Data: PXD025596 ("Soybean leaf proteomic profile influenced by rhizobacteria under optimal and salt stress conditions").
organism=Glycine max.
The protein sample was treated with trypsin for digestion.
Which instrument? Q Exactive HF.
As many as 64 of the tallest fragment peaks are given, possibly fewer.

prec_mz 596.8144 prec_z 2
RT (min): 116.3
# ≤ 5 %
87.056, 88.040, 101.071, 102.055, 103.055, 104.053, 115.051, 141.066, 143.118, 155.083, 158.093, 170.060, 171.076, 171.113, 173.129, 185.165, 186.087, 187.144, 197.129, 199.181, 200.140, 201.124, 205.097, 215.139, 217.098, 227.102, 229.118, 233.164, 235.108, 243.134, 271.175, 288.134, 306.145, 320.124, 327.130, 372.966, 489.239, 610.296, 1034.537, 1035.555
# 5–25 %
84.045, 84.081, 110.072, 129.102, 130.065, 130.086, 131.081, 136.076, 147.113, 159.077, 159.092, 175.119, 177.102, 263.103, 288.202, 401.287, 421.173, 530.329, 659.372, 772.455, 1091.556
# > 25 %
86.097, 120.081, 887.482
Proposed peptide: TGFDLEEILR
Reliability: almost certain
Molecular formula: C53H85N13O18 | Calculated mass: 1191.6136 Da | Precursor error: +0.6 ppm | Share of listed intensity explained: 73% | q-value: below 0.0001 | Observed mass: 1191.614 Da | Order taken from the database: T1-G2
Labelled peaks: 175.119 = y1; 288.202 = y2; 401.287 = y3; 530.329 = y4; 659.372 = y5; 772.455 = y6; 887.482 = y7; 159.077 = b2; 306.145 = b3; 421.173 = b4; 158.093 = y1-NH3; 271.175 = y2-NH3; 141.066 = b2-H2O; 288.134 = b3-H2O; 131.081 = a2; 177.102 = int(GF-CO); 201.124 = int(DL-CO); 205.097 = int(GF); 215.139 = int(LE-CO); 229.118 = int(DL); 235.108 = int(FD-CO); 243.134 = int(LE); 263.103 = int(FD); 320.124 = int(GFD); 84.045 = immonium E-H2O; 86.097 = immonium L/I; 88.040 = immonium D; 102.055 = immonium E; 120.081 = immonium F